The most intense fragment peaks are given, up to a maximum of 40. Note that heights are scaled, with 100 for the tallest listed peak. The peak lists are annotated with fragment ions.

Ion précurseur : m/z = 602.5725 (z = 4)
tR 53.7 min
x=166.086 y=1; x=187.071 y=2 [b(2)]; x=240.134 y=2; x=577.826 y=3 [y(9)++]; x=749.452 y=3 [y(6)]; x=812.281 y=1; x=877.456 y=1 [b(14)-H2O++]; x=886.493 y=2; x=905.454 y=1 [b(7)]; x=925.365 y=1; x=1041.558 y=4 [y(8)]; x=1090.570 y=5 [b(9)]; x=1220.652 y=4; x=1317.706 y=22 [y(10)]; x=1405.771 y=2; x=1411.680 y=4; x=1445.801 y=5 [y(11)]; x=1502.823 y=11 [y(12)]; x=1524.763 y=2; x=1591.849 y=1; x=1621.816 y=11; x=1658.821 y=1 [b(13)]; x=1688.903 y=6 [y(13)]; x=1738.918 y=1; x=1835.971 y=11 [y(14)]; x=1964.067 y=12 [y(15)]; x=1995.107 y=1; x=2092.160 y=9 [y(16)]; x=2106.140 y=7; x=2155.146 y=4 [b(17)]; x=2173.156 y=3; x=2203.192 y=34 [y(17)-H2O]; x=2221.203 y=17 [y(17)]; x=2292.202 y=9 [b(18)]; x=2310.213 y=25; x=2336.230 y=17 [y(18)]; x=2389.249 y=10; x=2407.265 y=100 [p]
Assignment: ADEKKFWGKYLYEIARRHP
ID confidence: 0.99
Theoretical neutral mass: 2406.2597 Da
Matched intensity: 78%
Source protein: Albumin (ALB, P02769)
Location: 152-170
Species: Bos taurus

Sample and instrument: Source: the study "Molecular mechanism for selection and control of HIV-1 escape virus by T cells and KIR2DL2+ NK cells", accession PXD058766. Species in the dataset: Homo sapiens and Human immunodeficiency virus 1. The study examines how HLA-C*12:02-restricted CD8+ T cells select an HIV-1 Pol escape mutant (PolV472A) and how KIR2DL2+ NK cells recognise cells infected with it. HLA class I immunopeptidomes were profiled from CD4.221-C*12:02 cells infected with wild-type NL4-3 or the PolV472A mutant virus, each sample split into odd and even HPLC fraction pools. Recorded for this sample: strain: CD4.221-C*12:02; material: B lymphoblastoid cells; treatment: HIV-1 NL4-3 PolV472A infection; genotype: virus Pol V472A mutant; time: 3 days post infection; extract: HLA class I peptides (W6/32 immunoprecipitation); fraction: even fraction pool. Sample preparation did not include digestion with a protease. Source instrument: Q Exactive HF.